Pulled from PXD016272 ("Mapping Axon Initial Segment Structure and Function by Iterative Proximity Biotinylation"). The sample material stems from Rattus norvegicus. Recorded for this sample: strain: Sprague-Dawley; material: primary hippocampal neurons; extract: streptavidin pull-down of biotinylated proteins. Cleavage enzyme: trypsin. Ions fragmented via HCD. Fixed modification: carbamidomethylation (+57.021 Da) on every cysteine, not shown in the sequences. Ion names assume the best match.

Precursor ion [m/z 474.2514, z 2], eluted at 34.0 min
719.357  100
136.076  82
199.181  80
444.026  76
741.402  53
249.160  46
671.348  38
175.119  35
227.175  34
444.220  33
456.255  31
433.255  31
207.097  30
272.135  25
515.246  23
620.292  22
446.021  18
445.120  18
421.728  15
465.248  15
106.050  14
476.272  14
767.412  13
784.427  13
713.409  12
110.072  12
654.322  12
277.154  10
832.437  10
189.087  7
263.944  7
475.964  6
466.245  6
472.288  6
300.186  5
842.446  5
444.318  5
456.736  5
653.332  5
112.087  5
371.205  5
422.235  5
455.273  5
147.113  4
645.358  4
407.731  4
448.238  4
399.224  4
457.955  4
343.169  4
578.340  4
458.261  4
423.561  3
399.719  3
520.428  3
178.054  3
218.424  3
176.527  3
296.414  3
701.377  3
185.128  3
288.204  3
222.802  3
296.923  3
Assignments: 106.050 [y1 +S], 207.097 [y2 +T], 515.246 [y5 +PPN], 671.348 [y6 +R], 784.427 [y7 +L], 277.154 [b2 +YL], 433.255 [b3 +R], 741.402 [b6 +PPN], 371.205 [b6++], 842.446 [b7 +T], 421.728 [b7++], 189.087 [y2-H2O], 653.332 [y6-H2O], 654.322 [y6-NH3], 767.412 [y7-NH3], 249.160 [a2], 713.409 [a6], 465.248 [p-H2O++], 112.087 [imm. R-NH3], 136.076 [imm. Y]
Candidates, best first:
1. YLRPPNTS (high)
PTMs: none
Precursor mass error: +1.1 ppm
Matched intensity: 41%
Cleavages seen: 5 of 7
Neutral mass: 946.488 Da
Termini: one end was not made by the enzyme